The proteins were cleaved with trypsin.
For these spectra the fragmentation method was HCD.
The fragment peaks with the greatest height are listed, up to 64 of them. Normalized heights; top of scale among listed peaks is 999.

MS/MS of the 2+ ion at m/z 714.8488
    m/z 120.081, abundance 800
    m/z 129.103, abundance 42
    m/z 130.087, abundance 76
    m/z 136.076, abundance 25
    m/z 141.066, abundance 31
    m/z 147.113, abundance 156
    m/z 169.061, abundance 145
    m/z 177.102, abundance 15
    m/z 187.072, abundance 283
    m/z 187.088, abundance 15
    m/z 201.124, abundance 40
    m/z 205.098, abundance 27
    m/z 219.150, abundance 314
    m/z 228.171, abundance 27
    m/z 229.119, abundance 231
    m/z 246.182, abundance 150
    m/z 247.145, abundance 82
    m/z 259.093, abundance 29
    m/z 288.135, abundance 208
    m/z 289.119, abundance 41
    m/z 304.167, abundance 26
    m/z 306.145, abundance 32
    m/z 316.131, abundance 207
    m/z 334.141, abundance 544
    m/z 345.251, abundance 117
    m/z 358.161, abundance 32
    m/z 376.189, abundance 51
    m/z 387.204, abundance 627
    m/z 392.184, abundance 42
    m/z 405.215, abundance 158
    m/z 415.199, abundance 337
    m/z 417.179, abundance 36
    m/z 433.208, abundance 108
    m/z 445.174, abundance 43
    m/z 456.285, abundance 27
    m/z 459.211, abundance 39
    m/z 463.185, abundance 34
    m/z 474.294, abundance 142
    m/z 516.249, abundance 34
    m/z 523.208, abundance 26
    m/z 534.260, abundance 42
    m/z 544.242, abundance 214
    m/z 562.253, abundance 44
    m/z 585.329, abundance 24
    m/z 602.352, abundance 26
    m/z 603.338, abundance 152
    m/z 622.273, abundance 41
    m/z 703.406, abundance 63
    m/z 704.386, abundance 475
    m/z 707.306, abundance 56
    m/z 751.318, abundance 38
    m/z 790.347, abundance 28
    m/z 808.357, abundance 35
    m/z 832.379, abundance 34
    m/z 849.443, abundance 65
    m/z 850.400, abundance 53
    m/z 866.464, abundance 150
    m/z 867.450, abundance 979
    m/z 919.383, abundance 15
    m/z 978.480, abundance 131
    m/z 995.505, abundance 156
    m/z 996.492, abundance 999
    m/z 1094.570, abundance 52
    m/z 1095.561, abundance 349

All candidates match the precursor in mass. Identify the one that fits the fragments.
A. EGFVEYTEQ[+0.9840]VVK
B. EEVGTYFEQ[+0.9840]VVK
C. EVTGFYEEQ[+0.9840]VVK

Result: A, EGFVEYTEQ[+0.9840]VVK. Count the b and y ions that match: 13 for A, 7 for B and 7 for C.

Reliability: very strong
Labelled peaks: 996.492 is y8, 867.450 is y7, 120.081 is imm. F, 334.141 is b3, 704.386 is y6, 1095.561 is y9, 415.199 is b4-H2O, 219.150 is FV-CO internal, 187.072 is b2, 229.119 is VE internal, 544.242 is b5-H2O, 316.131 is b3-H2O, 405.215 is a4, 147.113 is y1, 603.338 is y5, 246.182 is y2, 169.061 is b2-H2O, 474.294 is y4, 978.480 is y8-H2O, 345.251 is y3, 433.208 is b4, 247.145 is FV internal, 130.087 is y1-NH3, 849.443 is y7-H2O, 707.306 is b6-H2O, 376.189 is FVE internal, 562.253 is b5, 534.260 is a5, 392.184 is VEY internal, 129.103 is y1-H2O, 201.124 is VE-CO internal, 459.211 is TEQ[+0.9840]V internal, 808.357 is b7-H2O, 306.145 is a3, 358.161 is EQ[+0.9840]V internal, 259.093 is EQ[+0.9840] internal, 456.285 is y4-H2O, 205.098 is GF internal, 228.171 is y2-H2O, 304.167 is GFV internal, 523.208 is EYTE internal, 136.076 is imm. Y, 585.329 is y5-H2O, 177.102 is GF-CO internal